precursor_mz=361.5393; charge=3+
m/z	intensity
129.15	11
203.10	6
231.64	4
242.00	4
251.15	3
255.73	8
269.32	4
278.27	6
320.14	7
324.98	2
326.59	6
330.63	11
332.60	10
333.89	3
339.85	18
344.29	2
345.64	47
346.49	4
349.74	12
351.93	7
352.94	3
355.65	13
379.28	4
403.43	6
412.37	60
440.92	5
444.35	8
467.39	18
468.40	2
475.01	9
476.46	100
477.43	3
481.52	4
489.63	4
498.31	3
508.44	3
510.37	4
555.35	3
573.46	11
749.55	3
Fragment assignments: 203.10 y2 +PS | 444.35 y4 +LK | 573.46 y5 +E | 412.37 y7(2+) +LH | 476.46 y8(2+) +K | 510.37 b4 | 255.73 b4(2+) | 440.92 b7(2+) +ELK | 467.39 y8-H2O(2+)
Interpretation: MKLHELKPS 0.99
Modifications: none | Chemical formula: C48H83N13O13S | Precursor error: +0.6 ppm | Matched intensity: 50% | Backbone bonds with an ion: 5 of 8 | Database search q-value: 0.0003 | Source protein: Large ribosomal subunit protein uL15 (rplO, P19946) | Measured neutral mass: 1081.596 Da | Residues whose order the peaks leave open: L3-H4, L6-K7, P8-S9

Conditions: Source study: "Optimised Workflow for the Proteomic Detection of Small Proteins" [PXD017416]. Sample species: Bacillus subtilis subsp. subtilis str. 168. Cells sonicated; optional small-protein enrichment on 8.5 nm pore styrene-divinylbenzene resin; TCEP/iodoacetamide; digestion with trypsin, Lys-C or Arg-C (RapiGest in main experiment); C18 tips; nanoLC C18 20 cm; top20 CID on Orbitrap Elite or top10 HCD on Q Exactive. The sample: strain: 168 trp+; material: cells (intracellular proteins); extract: Arg-C digest; method: LTQ Orbitrap Elite, CID. The protease used was trypsin. How were the ions fragmented? By CID. Low-resolution MS/MS; allow 0.5 m/z on fragment masses.